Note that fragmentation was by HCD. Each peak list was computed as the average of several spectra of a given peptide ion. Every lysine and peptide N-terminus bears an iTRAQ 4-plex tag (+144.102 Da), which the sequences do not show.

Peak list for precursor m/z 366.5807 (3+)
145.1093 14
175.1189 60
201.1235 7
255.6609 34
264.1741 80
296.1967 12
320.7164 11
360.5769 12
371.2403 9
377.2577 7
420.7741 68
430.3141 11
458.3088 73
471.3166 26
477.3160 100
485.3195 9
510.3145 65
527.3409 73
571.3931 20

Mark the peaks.
175.1189 → y1
527.3409 → y4
264.1741 → y4 2+
320.7164 → y5 2+
377.2577 → y6 2+
420.7741 → y7 2+
458.3088 → b3
571.3931 → b4
510.3145 → y4-NH3
255.6609 → y4-NH3 2+
430.3141 → a3
360.5769 → parent-H2O 3+
201.1235 → int. SL
145.1093 → tag ion

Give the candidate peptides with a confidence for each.
LSLIPVRR
Match confidence: secure